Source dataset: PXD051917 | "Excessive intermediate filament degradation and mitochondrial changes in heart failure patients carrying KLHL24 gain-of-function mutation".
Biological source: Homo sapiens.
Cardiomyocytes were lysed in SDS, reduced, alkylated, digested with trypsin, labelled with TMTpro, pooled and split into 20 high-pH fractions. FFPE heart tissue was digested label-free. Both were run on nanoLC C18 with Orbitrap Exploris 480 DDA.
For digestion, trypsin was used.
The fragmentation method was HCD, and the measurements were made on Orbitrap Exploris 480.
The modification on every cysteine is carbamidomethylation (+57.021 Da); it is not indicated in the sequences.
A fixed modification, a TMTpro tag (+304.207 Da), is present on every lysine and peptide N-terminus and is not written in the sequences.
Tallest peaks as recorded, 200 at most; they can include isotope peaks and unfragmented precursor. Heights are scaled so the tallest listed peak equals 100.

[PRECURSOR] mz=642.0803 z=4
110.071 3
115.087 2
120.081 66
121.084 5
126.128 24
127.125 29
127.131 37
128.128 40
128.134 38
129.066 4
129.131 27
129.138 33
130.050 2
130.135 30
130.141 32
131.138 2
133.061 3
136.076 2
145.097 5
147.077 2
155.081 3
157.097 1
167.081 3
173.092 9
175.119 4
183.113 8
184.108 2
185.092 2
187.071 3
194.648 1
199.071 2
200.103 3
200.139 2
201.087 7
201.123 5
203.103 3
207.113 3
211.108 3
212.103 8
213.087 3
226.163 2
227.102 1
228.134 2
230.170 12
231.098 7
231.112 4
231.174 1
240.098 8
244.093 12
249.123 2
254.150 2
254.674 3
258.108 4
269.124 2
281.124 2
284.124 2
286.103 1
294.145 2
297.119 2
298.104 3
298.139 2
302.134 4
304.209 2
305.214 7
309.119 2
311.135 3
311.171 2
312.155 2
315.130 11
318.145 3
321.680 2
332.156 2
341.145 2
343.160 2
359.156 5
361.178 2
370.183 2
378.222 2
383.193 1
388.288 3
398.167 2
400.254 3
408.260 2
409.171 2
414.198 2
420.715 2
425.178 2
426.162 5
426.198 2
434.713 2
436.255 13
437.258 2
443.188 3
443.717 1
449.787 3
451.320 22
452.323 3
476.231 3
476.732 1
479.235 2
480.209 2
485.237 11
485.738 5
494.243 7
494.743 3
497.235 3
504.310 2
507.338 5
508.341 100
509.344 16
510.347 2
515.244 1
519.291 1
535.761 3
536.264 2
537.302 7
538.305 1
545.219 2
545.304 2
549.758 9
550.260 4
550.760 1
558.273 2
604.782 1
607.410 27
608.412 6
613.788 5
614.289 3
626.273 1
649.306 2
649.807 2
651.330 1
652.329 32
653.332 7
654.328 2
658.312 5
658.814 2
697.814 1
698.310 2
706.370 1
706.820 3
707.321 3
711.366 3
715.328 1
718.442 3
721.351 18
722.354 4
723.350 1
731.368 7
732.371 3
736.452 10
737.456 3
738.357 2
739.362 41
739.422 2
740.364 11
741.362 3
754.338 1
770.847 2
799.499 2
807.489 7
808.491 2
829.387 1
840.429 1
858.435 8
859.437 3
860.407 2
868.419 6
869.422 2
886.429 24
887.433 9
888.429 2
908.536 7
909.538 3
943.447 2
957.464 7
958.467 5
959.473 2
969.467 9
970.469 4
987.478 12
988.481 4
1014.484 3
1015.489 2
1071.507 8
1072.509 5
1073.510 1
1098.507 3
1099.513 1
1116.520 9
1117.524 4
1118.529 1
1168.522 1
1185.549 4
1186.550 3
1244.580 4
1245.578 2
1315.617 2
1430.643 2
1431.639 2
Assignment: MTDSFTEQADQVTAEVGK (firm, 99%)
Modifications: only the fixed ones; Molecular formula: C97[13C]14H179N23[15N]4O39S; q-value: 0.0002; Protein: Dihydropteridine reductase (QDPR, P09417); Residues: 56-73; Organism: Homo sapiens; Precursor neutral mass: 2564.292 Da; Order taken from the database: none
Assigned peaks: 120.08 [F immonium]; 121.08 [F immonium isotope]; 126.13 [reporter]; 127.13 [reporter]; 127.13 [reporter]; 128.13 [reporter]; 128.13 [reporter]; 129.13 [reporter]; 129.14 [reporter]; 130.14 [reporter]; 130.14 [reporter]; 131.14 [reporter]; 145.10 [internal TA-CO]; 155.08 [internal TA-H2O]; 157.10 [internal VG]; 173.09 [internal TA]; 183.11 [internal VT-H2O]; 187.07 [internal AD]; 200.10 [internal QA]; 200.14 [internal QV-CO]; 201.09 [internal AE]; 201.12 [internal VT]; 203.10 [internal TE-CO]; 213.09 [internal TE-H2O]; 226.16 [y1^2+]; 228.13 [internal QV]; 231.10 [internal TE]; 231.11 [internal FT-H2O]; 240.10 [internal EQ-H2O]; 244.09 [internal DQ]; 249.12 [internal FT]; 254.67 [y2^2+]; 258.11 [internal EQ]; 284.12 [internal TAE-H2O]; 302.13 [internal TAE]; 304.21 [y3^2+]; 305.21 [whole tag]; 315.13 [internal QAD]; 341.15 [internal TEQ-H2O]; 343.16 [internal DQV]; 359.16 [internal TEQ]; 408.26 [a1]; 414.20 [internal ADQV]; 436.26 [b1]; 437.26 [b1 isotope]; 443.19 [internal QADQ]; 451.32 [y1]; 452.32 [y1 isotope]; 504.31 [y7^2+]; 508.34 [y2]; 509.34 [y2 isotope]; 510.35 [y2 2nd isotope]; 519.29 [b2-H2O]; 537.30 [b2]; 538.31 [b2 isotope]; 607.41 [y3]; 608.41 [y3 isotope]; 652.33 [b3]; 653.33 [b3 isotope]; 711.37 [a4]; 718.44 [y4-H2O]; 721.35 [b4-H2O]; 722.35 [b4-H2O isotope]; 736.45 [y4]; 737.46 [y4 isotope]; 739.36 [b4]; 740.36 [b4 isotope]; 741.36 [b4 2nd isotope]; 807.49 [y5]; 808.49 [y5 isotope]; 858.44 [a5]; 859.44 [a5 isotope]; 868.42 [b5-H2O]; 869.42 [b5-H2O isotope]; 886.43 [b5]; 887.43 [b5 isotope]; 888.43 [b5 2nd isotope]; 908.54 [y6]; 909.54 [y6 isotope]; 969.47 [b6-H2O]; 970.47 [b6-H2O isotope]; 987.48 [b6]; 988.48 [b6 isotope]; 1098.51 [b7-H2O]; 1099.51 [b7-H2O isotope]; 1116.52 [b7]; 1117.52 [b7 isotope]; 1118.53 [b7 2nd isotope]; 1244.58 [b8]; 1245.58 [b8 isotope]; 1315.62 [b9]; 1430.64 [b10]; 1431.64 [b10 isotope]